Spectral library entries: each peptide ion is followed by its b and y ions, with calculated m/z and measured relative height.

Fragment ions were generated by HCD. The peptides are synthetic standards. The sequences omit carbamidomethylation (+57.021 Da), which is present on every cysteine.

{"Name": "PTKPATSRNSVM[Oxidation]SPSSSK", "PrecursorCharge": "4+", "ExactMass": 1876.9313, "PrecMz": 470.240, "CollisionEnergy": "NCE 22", "mz_values": [248.150, 253.134, 296.650, 321.177, 347.521, 370.168, 380.544, 408.209, 429.556, 458.566, 505.262, 520.778, 570.312, 592.294, 594.300, 641.806, 643.830, 687.346, 692.330, 739.329, 776.375], "intensity_values": [4, 20, 5, 3, 5, 17, 43, 9, 100, 39, 46, 15, 49, 46, 11, 5, 15, 14, 6, 30, 5], "ion": ["b5^2", "y5^2", "y6^2", "y3", "b10^3", "y7^2", "b11^3", "y4", "b12^3", "b13^3", "y5", "b10^2", "b11^2", "y6", "y17^3", "y12^2", "b12^2", "b13^2", "y13^2", "y7", "y15^2"]}

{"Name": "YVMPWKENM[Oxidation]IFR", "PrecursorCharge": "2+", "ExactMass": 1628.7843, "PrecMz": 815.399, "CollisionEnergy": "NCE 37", "mz_values": [175.119, 263.139, 322.187, 394.180, 435.271, 477.247, 570.287, 582.307, 618.813, 684.334, 696.350, 825.392, 953.487, 1139.567, 1236.619, 1367.660], "intensity_values": [19, 100, 9, 2, 8, 10, 12, 3, 22, 4, 12, 28, 29, 15, 21, 3], "ion": ["y1", "b2", "y2", "b3", "y3", "y7^2", "y8^2", "y4", "y9^2", "y10^2", "y5", "y6", "y7", "y8", "y9", "y10"]}

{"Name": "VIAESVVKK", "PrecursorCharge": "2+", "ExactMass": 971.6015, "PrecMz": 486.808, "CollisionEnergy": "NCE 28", "mz_values": [147.113, 213.160, 275.208, 284.197, 345.213, 374.276, 380.732, 413.239, 437.274, 473.345, 500.271, 560.377, 599.340, 689.419, 698.408, 760.456, 873.540], "intensity_values": [3, 26, 4, 3, 1, 2, 7, 1, 14, 1, 1, 8, 1, 11, 1, 100, 9], "ion": ["y1", "b2", "y2", "b3", "y6^2", "y3", "y7^2", "b4", "y8^2", "y4", "b5", "y5", "b6", "y6", "b7", "y7", "y8"]}

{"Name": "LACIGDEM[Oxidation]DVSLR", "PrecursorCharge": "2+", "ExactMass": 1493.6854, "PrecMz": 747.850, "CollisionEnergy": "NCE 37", "mz_values": [175.119, 185.128, 288.203, 345.159, 375.235, 474.303, 575.774, 589.330, 736.366, 865.408, 980.435, 1037.457, 1150.541, 1310.572, 1381.609], "intensity_values": [33, 34, 10, 100, 39, 70, 3, 19, 12, 19, 11, 78, 18, 4, 1], "ion": ["y1", "b2", "y2", "b3", "y3", "y4", "y10^2", "y5", "y6", "y7", "y8", "y9", "y10", "y11", "y12"]}

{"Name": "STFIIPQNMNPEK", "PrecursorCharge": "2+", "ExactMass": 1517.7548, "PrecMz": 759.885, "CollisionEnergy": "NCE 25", "mz_values": [147.113, 336.155, 449.239, 479.227, 487.251, 535.769, 562.324, 732.334, 957.446, 1070.530, 1183.614], "intensity_values": [7, 21, 33, 8, 2, 2, 8, 2, 100, 17, 6], "ion": ["y1", "b3", "b4", "y8^2", "y4", "y9^2", "b5", "y6", "y8", "y9", "y10"]}

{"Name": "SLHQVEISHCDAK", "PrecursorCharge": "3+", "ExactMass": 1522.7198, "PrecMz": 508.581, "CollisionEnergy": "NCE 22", "mz_values": [147.113, 201.123, 218.150, 315.637, 338.182, 347.680, 359.153, 415.695, 466.241, 493.208, 516.267, 529.750, 565.309, 593.780, 630.266, 653.796, 662.309, 689.314, 694.352, 717.298, 807.436, 830.383, 959.425], "intensity_values": [4, 5, 52, 3, 9, 3, 4, 5, 4, 4, 2, 5, 3, 12, 5, 100, 40, 9, 9, 9, 2, 2, 1], "ion": ["y1", "b2", "y2", "y5^2", "b3", "b6^2", "y6^2", "y7^2", "b4", "y4", "b9^2", "y9^2", "b5", "y10^2", "y5", "b11^2", "y11^2", "b12^2", "b6", "y6", "b7", "y7", "y8"]}

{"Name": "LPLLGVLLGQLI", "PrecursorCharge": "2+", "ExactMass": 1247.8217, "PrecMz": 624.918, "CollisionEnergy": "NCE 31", "mz_values": [132.102, 211.144, 245.186, 324.228, 437.312, 494.334, 593.402, 656.434, 706.486, 819.570, 876.592, 1004.650], "intensity_values": [41, 53, 92, 60, 27, 11, 75, 8, 100, 63, 19, 91], "ion": ["y1", "b2", "y2", "b3", "b4", "b5", "b6", "y6", "b7", "b8", "b9", "b10"]}

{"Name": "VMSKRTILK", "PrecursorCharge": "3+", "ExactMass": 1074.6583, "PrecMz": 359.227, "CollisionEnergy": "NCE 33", "mz_values": [147.113, 187.144, 231.116, 260.197, 373.281, 379.766, 423.282, 465.284, 474.329, 488.802, 630.430, 703.392, 758.525, 845.557], "intensity_values": [100, 5, 4, 37, 2, 4, 60, 1, 3, 60, 19, 2, 15, 44], "ion": ["y1", "y3^2", "b2", "y2", "y3", "y6^2", "y7^2", "b8^2", "y4", "y8^2", "y5", "b6", "y6", "y7"]}

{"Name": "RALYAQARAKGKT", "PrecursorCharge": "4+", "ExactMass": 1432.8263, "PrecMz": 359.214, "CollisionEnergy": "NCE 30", "mz_values": [120.066, 228.146, 248.160, 287.175, 288.169, 305.182, 310.854, 330.711, 341.230, 365.209, 366.230, 430.259, 433.277, 438.930, 465.778, 504.293, 547.309, 565.333, 575.330, 660.415, 731.452, 859.511, 930.548], "intensity_values": [4, 35, 3, 2, 1, 4, 1, 1, 100, 1, 14, 24, 1, 1, 44, 39, 10, 1, 5, 1, 5, 2, 1], "ion": ["y1", "b2", "y2", "y8^3", "b5^2", "y3", "y9^3", "y6^2", "b3", "y10^3", "y7^2", "y8^2", "y4", "b12^3", "y9^2", "b4", "y10^2", "b10^2", "b5", "y6", "y7", "y8", "y9"]}

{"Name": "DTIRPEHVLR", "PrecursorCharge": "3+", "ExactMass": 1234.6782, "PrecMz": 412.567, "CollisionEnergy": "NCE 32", "mz_values": [175.119, 217.082, 262.669, 288.203, 375.716, 387.271, 453.767, 486.267, 510.309, 524.330, 560.833, 653.373, 712.362, 750.426, 849.421], "intensity_values": [100, 9, 15, 32, 13, 61, 29, 8, 88, 21, 22, 8, 35, 28, 6], "ion": ["y1", "b2", "y4^2", "y2", "y6^2", "y3", "y7^2", "b4", "y8^2", "y4", "y9^2", "y5", "b6", "y6", "b7"]}

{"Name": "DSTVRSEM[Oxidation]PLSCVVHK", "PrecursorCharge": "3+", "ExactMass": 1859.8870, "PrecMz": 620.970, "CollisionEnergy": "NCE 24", "mz_values": [147.113, 203.066, 284.172, 365.189, 388.183, 461.700, 470.258, 482.309, 510.227, 543.775, 559.283, 566.769, 608.297, 610.285, 642.339, 690.300, 729.371, 729.863, 775.358, 779.397, 829.921, 842.455, 857.898, 873.437, 922.393, 939.508], "intensity_values": [20, 10, 9, 6, 4, 50, 52, 4, 21, 12, 7, 21, 7, 16, 20, 3, 100, 13, 21, 25, 32, 9, 14, 3, 59, 53], "ion": ["y1", "b2", "y2", "y6^2", "b7^2", "b8^2", "y8^2", "y4", "b9^2", "y9^2", "b5", "b10^2", "y10^2", "b11^2", "y5", "b12^2", "y6", "y12^2", "b7", "y13^2", "y14^2", "y7", "b15^2", "y15^2", "b8", "y8"]}

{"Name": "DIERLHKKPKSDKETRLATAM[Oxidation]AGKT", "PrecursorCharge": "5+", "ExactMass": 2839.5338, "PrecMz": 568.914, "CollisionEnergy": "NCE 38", "mz_values": [120.066, 229.118, 248.160, 305.182, 376.219, 446.754, 483.272, 510.801, 514.262, 525.970, 568.808, 623.375, 627.346, 650.354, 749.757, 764.405, 773.436, 822.448, 892.500, 1020.595], "intensity_values": [100, 13, 34, 15, 21, 50, 17, 47, 40, 15, 76, 19, 26, 19, 35, 76, 93, 29, 39, 48], "ion": ["y1", "b2", "y2", "y3", "y4", "b7^2", "b12^3", "b8^2", "b4", "b13^3", "y11^2", "b10^2", "b5", "y18^3", "b19^3", "b6", "b20^3", "b21^3", "b7", "b8"]}

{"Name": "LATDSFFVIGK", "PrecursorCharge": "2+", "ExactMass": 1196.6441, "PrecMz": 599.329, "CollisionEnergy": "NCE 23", "mz_values": [147.113, 185.128, 204.134, 282.181, 286.176, 317.218, 507.269, 542.787, 563.355, 710.424, 797.456, 912.483, 1013.530, 1084.567], "intensity_values": [18, 100, 35, 6, 18, 16, 32, 14, 7, 11, 25, 21, 90, 24], "ion": ["y1", "b2", "y2", "y5^2", "b3", "y3", "y9^2", "y10^2", "y5", "y6", "y7", "y8", "y9", "y10"]}